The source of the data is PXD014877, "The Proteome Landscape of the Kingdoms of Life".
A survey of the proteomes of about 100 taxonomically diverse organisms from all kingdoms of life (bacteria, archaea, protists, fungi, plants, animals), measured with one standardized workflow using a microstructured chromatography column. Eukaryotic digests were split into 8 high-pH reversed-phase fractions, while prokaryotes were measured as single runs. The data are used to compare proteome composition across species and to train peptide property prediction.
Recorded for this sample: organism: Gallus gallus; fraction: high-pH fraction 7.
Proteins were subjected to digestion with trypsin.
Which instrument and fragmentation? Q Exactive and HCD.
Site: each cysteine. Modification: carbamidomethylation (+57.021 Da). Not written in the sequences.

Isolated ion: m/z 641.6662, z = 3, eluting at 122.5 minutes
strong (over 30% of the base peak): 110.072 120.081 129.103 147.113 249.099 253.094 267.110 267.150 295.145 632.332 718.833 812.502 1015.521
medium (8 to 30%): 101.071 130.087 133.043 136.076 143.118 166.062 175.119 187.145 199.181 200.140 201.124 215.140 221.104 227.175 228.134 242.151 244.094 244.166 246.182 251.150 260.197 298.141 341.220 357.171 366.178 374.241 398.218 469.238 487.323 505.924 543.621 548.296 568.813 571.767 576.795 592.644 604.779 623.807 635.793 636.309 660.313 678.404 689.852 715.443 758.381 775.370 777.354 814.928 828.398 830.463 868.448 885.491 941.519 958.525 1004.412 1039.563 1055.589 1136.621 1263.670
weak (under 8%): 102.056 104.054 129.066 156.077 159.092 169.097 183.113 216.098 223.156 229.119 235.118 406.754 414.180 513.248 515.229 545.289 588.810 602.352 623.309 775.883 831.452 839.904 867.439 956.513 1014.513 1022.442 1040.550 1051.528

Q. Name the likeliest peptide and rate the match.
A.
1) FFLHDPAHQDLDIQVK, 99%

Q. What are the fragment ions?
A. 120.081 (F immonium); 110.072 (H immonium); 267.150 (a_2); 147.113 (y_1); 129.103 (y_1-H2O); 632.332 (y_11²⁺); 295.145 (b_2); 718.833 (b_12²⁺); 253.094 (internal HD); 130.087 (y_1-NH3); 660.313 (b_5); 758.381 (y_13²⁺); 246.182 (y_2); 830.463 (y_7); 814.928 (y_14²⁺); 505.924 (y_13³⁺); 101.071 (Q immonium); 487.323 (y_4); 366.178 (internal LHD); 251.150 (internal LH); 548.296 (y_9²⁺); 958.525 (y_8); 1263.670 (y_11); 689.852 (y_12²⁺); 828.398 (b_7); 244.094 (internal QD); 543.621 (y_14³⁺); 604.779 (b_10²⁺); 715.443 (y_6); 200.140 (internal QV-CO); 201.124 (internal DL-CO); 341.220 (internal IQV); 398.218 (internal FLH); 242.151 (internal IQ); 244.166 (y_4²⁺); 228.134 (internal QV); 592.644 (y_15³⁺); 775.370 (b_13²⁺); 374.241 (y_3); 223.156 (internal LH-CO); 602.352 (y_5); 513.248 (internal FLHD); 169.097 (internal PA); 216.098 (internal QD-CO); 545.289 (b_4); 229.119 (internal DL)